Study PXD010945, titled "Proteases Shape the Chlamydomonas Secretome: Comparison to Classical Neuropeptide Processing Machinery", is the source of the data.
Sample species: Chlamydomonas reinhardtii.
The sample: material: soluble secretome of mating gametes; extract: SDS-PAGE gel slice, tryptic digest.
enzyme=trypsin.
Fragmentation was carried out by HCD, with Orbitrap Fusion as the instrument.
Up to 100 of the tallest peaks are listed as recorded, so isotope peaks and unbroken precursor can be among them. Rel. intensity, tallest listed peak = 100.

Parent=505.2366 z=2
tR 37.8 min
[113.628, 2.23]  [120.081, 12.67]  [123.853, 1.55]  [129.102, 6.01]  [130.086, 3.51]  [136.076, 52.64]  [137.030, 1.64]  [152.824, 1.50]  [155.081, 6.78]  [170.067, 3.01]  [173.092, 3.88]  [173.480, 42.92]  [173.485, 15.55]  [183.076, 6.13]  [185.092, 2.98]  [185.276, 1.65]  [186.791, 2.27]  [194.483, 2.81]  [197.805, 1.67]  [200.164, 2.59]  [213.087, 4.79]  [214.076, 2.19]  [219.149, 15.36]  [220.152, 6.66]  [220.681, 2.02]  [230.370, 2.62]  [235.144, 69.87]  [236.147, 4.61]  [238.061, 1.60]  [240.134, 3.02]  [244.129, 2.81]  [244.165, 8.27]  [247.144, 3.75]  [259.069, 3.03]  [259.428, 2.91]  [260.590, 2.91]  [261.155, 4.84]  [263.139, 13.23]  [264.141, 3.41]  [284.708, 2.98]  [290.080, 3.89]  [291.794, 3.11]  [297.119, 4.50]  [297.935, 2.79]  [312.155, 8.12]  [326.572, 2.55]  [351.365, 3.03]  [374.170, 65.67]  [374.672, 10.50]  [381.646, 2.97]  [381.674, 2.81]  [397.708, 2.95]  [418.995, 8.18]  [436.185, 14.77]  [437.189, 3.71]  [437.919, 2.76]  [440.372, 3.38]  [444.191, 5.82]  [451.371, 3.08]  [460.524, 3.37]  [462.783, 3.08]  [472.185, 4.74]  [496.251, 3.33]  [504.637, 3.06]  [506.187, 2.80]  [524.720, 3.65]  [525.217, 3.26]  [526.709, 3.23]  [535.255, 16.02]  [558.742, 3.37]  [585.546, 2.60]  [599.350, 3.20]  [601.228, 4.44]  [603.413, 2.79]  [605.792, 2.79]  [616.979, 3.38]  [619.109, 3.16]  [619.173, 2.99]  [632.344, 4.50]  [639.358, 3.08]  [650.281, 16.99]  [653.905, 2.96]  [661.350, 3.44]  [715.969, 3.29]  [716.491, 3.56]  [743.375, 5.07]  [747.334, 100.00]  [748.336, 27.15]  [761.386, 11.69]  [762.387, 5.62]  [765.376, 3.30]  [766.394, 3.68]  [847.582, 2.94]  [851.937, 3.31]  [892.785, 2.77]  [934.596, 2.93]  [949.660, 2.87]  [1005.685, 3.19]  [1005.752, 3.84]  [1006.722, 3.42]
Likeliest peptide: VYPDVC[Carbamidomethyl]EK
Match probability: 0.99
Not ruled out: -
Modifications: carbamidomethylation on C6
Error: +0.0 ppm
Bond coverage: 4 of 7
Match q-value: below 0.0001
Protein's organism: Chlamydomonas reinhardtii
Ion assignments:
| m/z | ion |
|---|---|
| 747.334 | y6 |
| 235.144 | a2 |
| 374.170 | y6 2+ |
| 136.076 | imm(Y) |
| 748.336 | y6 13C |
| 650.281 | y5 |
| 535.255 | y4 |
| 436.185 | y3 |
| 263.139 | b2 |
| 374.672 | y6 2+ 13C |
| 312.155 | int. PDV |
| 129.102 | y1-H2O |
| 213.087 | int. PD |
| 472.185 | int. PDVC[Carbamidomethyl] |
| 236.147 | a2 13C |
| 601.228 | int. PDVC[Carbamidomethyl]E |
| 290.080 | int. C[Carbamidomethyl]E |
| 437.189 | y3 13C |
| 130.086 | y1-NH3 |
| 264.141 | b2 13C |
| 185.092 | int. PD-CO |